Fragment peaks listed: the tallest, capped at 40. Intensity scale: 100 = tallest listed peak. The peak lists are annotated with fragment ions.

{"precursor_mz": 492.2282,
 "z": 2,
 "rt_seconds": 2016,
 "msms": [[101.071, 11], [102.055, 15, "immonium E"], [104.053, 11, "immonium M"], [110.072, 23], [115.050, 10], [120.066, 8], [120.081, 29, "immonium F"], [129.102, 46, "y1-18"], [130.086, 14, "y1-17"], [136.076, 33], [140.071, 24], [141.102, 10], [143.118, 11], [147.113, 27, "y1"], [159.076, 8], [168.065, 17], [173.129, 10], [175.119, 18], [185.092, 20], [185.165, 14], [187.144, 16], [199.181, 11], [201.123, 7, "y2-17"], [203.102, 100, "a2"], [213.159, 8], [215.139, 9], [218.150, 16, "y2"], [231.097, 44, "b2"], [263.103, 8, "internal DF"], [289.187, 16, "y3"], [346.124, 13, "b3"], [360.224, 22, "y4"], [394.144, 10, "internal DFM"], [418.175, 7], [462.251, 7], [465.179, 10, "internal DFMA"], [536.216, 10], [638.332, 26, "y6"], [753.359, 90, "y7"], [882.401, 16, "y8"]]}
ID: TEDFMAAAK
Reliability: secure, 99%
Not ruled out: none
Modifications: none
Calculated monoisotopic mass: 982.4430 Da
Intensity explained: 65%
Cleavages seen: 7 of 8
Precursor neutral mass: 982.442 Da

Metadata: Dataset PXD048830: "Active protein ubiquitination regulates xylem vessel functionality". The sample derives from Arabidopsis thaliana. Arabidopsis seedlings carrying inducible VND7-VP16-GR, vector control, and seiv6 or seiv9 suppressor mutants were treated with dexamethasone or DMSO for 6 h. Ubiquitinated peptides were enriched and profiled to see how VND7 induction changes ubiquitination and how seiv mutations disturb it. Experimental condition: material: seedling; treatment: dexamethasone (DEX); dose: 10 uM; time: 6 h; medium: Murashige and Skoog medium; extract: ubiquitin remnant (K-ε-GG) peptide immunoprecipitation. Cleavage enzyme: trypsin. Note that the data were acquired on Q Exactive Plus with HCD fragmentation.